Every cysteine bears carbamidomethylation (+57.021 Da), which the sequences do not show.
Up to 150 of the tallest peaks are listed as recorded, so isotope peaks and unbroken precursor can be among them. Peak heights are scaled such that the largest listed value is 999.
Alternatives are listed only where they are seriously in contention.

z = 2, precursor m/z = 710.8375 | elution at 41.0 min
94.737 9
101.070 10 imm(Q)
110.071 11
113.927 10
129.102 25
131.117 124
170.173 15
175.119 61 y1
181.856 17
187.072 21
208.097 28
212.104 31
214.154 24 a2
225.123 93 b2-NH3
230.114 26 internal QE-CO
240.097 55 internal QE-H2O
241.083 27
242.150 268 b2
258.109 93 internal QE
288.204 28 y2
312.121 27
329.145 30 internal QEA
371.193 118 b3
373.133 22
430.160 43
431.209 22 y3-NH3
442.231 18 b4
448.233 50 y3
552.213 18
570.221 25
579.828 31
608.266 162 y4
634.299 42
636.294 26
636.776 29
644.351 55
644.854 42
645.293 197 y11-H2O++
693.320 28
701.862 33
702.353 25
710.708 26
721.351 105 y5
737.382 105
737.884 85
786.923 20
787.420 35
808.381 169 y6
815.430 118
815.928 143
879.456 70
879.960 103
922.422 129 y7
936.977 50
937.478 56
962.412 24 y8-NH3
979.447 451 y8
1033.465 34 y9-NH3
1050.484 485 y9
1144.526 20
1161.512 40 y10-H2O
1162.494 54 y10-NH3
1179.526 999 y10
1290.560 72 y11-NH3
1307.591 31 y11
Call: IQEAGNSLCCLR
Estimated confidence: firm
Other contenders: none found
Modified residues: only the fixed ones | Chemical formula: C56H97N19O20S2 | Calculated mass: 1419.6599 Da | Mass error: +0.4 ppm | Cleavages seen: 11 of 11 | Residues the ladder does not order: none

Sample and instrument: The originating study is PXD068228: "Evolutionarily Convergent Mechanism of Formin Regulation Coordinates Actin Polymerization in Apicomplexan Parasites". The origin of the sample is Toxoplasma gondii ME49. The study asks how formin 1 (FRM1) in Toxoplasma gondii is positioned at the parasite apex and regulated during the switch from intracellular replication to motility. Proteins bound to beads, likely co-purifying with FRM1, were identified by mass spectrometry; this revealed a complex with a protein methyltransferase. Conditions of this sample: strain: ME49; extract: in-gel tryptic digest. Digestion enzyme: trypsin. MS/MS acquired on Orbitrap Eclipse.